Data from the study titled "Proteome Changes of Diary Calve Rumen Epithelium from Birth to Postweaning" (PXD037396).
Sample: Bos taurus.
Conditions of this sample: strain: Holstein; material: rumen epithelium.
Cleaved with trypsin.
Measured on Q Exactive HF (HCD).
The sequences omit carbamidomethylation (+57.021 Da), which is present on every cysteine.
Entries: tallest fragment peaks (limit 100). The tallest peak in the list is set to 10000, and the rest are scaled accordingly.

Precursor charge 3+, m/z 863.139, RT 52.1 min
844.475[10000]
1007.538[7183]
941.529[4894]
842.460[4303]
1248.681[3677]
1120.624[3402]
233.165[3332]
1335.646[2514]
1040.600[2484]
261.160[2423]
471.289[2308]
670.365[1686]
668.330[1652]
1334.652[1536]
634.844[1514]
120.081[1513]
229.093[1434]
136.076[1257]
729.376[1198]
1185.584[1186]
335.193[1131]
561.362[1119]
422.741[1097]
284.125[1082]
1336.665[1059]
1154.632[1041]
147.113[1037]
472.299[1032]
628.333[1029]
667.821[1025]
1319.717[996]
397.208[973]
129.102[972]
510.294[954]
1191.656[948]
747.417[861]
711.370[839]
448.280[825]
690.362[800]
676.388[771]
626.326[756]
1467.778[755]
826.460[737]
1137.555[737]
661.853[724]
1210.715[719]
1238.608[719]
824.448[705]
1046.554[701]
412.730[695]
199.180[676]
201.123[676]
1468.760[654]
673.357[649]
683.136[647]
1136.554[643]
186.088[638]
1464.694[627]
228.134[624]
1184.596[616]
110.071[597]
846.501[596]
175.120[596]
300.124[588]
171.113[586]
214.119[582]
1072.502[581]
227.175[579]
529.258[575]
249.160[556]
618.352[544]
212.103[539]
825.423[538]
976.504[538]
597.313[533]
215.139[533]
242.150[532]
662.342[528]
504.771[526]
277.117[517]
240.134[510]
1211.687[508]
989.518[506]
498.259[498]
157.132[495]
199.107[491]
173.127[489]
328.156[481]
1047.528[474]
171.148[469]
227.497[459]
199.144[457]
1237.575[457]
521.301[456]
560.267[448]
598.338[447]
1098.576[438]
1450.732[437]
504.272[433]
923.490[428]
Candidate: KEVGDVTIVVNNAGAIYPADLLSTK (0.99)
Elemental formula: C115H191N29O38
Theoretical neutral mass: 2586.3905 Da
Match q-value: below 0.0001
Organism: Bos taurus
Observed mass: 2586.395 Da
Annotation: 129.102 -> y1-H2O, 136.076 -> immonium Y, 147.113 -> y1, 171.148 -> internal VV-CO, 173.127 -> internal VT-CO, 186.088 -> internal NA, 199.107 -> b4-NH3^2, 199.144 -> internal VV, 199.180 -> internal LL-CO, 201.123 -> internal VT, 214.119 -> internal VN, 215.139 -> internal TI, 227.175 -> internal LL, 229.093 -> internal NN, 240.134 -> b2-H2O, 242.150 -> internal GAI, 284.125 -> internal PAD, 335.193 -> y3, 397.208 -> b4-NH3, 412.730 -> b8-H2O^2, 422.741 -> y8^2, 448.280 -> y4, 504.272 -> y9^2, 504.771 -> y9^2 M+1, 510.294 -> internal PADLL, 529.258 -> b5, 561.362 -> y5, 626.326 -> b12-NH3^2, 628.333 -> b6, 634.844 -> b12^2, 661.853 -> b13-NH3^2, 670.365 -> b13^2, 676.388 -> y6, 690.362 -> b14-NH3^2, 711.370 -> b7-H2O, 729.376 -> b7, 747.417 -> y7, 824.448 -> b8-H2O, 825.423 -> b8-NH3, 826.460 -> y8-H2O, 842.460 -> b8, 844.475 -> y8, 941.529 -> b9, 989.518 -> y9-H2O, 1007.538 -> y9, 1040.600 -> b10, 1120.624 -> y10, 1154.632 -> b11, 1191.656 -> y11, 1248.681 -> y12, 1319.717 -> y13, 1450.732 -> b15-NH3, 1467.778 -> b15